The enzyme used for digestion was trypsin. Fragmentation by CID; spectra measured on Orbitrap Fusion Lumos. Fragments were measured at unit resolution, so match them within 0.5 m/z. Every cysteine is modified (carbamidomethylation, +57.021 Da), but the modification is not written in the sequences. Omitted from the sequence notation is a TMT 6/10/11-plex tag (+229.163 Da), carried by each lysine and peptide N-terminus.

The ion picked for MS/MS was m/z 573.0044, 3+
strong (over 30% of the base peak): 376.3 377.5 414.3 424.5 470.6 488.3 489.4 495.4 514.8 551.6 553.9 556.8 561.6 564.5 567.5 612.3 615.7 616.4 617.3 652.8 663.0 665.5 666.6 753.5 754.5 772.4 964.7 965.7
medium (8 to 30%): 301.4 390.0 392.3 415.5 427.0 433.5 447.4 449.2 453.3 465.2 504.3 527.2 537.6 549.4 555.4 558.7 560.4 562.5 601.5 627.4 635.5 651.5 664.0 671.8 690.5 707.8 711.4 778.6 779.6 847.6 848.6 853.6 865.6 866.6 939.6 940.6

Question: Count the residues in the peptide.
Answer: Residues: 14.

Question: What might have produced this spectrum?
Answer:
* ALPPGLSVHQALER | secure, 99%

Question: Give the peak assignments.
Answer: 488.3: y4, 616.4: y5, 753.5: y6, 427.0: y7 2+, 939.6: y8, 470.6: y8 2+, 527.2: y9 2+, 555.4: y10 2+, 652.8: y12 2+, 414.3: b2, 665.5: b5, 778.6: b6, 865.6: b7, 433.5: b7 2+, 964.7: b8, 551.6: b9 2+, 615.7: b10 2+, 707.8: b12 2+, 772.4: b13 2+, 847.6: b7-H2O, 424.5: b7-H2O 2+, 415.5: b2 isotope

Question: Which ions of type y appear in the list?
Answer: y4, y5, y6, y7, y8, y9, y10 and y12.

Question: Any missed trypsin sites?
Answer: Missed cleavages: none.

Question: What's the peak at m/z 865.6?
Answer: Ion b7 is the peak at m/z 865.6: the first 7 residues (ALPPGLS), charge 1+.